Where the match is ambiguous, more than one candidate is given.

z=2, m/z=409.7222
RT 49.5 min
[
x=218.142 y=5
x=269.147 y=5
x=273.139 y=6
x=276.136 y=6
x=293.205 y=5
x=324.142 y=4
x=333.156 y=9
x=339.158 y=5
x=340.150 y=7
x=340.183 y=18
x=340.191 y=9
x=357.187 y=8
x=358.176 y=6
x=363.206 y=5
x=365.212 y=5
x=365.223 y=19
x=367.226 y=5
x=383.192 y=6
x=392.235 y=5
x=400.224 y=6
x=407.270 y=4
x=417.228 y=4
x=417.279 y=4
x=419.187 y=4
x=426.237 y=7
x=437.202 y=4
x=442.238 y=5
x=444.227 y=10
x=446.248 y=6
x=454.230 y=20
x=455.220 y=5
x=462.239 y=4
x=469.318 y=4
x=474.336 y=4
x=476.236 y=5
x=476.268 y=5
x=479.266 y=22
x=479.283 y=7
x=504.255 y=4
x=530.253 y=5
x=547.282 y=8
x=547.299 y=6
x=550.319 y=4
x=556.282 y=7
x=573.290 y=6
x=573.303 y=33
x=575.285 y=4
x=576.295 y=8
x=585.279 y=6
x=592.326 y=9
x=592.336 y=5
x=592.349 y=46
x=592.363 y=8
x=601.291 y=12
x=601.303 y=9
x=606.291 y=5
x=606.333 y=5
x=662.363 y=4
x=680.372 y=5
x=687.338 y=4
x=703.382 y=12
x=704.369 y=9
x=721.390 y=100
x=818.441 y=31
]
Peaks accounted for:
internal-NFA: 333.156
b3: 340.183
y3: 365.223
a4: 426.237
b4-NH3: 437.202
b4: 454.230
y4-NH3: 462.239
y4: 479.266
a5: 573.303
y5: 592.349
b5: 601.303
y6-H2O: 703.382
y6-NH3: 704.369
y6: 721.390
precursor: 818.441
Call: PELNFAK
How sure: 98%
Alternatives: none in contention
PTMs: none; Monoisotopic mass: 817.4334 Da; Error: -4.3 ppm; Precursor neutral mass: 817.430 Da; Cleavage: one end was not made by the enzyme; Order not fixed by the main ion series: A6-K7

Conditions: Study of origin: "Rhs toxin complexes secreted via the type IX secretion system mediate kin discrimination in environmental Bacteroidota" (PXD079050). The sample derives from Chryseobacterium nematophagum. Sample conditions: material: culture supernatant (secreted proteins); time: overnight culture; extract: TCA precipitation. Proteins were proteolysed with trypsin. The peptides were measured on timsTOF HT.